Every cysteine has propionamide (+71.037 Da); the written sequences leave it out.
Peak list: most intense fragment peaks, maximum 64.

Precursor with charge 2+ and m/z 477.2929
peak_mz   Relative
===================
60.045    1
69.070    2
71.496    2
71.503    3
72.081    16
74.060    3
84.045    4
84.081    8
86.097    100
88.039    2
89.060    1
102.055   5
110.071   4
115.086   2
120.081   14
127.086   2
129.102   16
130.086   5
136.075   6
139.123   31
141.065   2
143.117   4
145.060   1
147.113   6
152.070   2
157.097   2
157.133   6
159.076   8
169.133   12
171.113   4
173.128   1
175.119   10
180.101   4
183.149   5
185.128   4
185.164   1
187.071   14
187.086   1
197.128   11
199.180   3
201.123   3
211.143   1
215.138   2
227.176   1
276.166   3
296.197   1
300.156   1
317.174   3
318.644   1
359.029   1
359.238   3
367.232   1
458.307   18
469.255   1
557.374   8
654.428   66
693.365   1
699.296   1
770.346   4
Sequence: GEIPVVAIR - 0.99
Theoretical neutral mass: 952.5706 Da
Precursor error: +0.7 ppm
Share of listed intensity explained: 67%
Backbone bonds with an ion: 6 of 8
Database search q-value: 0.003
Cleavage: one end was not made by the enzyme
Order taken from the database: G1-E2, A7-I8
Fragment ions: 72.081 [Imm-V], 84.045 [Imm-E-18], 86.097 [Imm-L/I], 102.055 [Imm-E], 143.117 [VA-28 internal], 157.133 [AI-28 internal], 159.076 [a2], 169.133 [PV-28 internal], 171.113 [VA internal], 175.119 [y1], 183.149 [IP-28 internal], 185.128 [AI internal], 187.071 [b2], 197.128 [PV internal], 211.143 [IP internal], 296.197 [PVV internal], 300.156 [b3], 359.238 [y3], 367.232 [PVVA internal], 458.307 [y4], 557.374 [y5], 654.428 [y6]

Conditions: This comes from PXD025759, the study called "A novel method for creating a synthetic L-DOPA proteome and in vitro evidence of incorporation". The origin of the sample is Homo sapiens. Proof-of-concept study creating L-DOPA-containing peptides by enzymatic tyrosinase conversion of a whole-proteome digest, to support detection of L-DOPA misincorporation into proteins. A pooled digest of untreated SH-SY5Y neuroblastoma cells was analysed unconverted and after tyrosinase conversion at three enzyme-to-peptide ratios. Conditions of this sample: strain: SH-SY5Y; material: cell lysate tryptic digest (pooled, untreated cells); treatment: tyrosinase conversion; dose: tyrosinase:peptide 1:1. The peptides come from proteins digested with trypsin. Data were collected on Q Exactive.